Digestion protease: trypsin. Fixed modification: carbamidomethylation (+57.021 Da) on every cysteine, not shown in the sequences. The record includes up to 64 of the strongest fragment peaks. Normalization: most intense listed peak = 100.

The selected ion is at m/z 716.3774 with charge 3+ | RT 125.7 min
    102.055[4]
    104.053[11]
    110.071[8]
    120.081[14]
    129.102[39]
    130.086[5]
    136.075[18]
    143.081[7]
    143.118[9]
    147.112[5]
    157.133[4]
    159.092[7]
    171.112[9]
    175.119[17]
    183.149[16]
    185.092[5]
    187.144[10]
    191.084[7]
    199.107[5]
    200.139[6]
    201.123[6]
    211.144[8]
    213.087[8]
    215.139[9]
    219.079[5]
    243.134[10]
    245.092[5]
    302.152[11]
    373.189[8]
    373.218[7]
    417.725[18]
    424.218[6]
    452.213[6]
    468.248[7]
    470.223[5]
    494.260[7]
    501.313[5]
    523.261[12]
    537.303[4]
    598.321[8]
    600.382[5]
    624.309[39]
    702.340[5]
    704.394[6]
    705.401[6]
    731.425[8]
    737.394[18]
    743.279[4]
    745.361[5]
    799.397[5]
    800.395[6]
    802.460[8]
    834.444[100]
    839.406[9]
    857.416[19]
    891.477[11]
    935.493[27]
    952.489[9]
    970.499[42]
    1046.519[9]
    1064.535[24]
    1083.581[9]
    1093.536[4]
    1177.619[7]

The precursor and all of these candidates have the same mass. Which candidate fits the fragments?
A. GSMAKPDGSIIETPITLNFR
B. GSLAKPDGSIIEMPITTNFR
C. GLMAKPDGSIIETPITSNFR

Best fit: C
Number of matched b and y ions: 1 for A, 1 for B and 16 for C.

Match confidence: very high
Assigned peaks:
175.119,y1
523.261,y4
624.309,y5
737.394,y6
834.444,y7
417.725,y7 2+
935.493,y8
468.248,y8 2+
1064.535,y9
1177.619,y10
171.112,b2
302.152,b3
373.189,b4
857.416,b9
970.499,b10
1083.581,b11
1046.519,y9-H2O
839.406,b9-H2O
952.489,b10-H2O
143.118,a2
183.149,PI-CO internal
185.092,PD-CO internal
187.144,IT-CO internal
199.107,TP internal
200.139,AK internal
201.123,SI internal
211.144,PI internal
213.087,PD internal
215.139,IT internal
243.134,IE internal
470.223,PDGSI internal
102.055,imm. E
104.053,imm. M
120.081,imm. F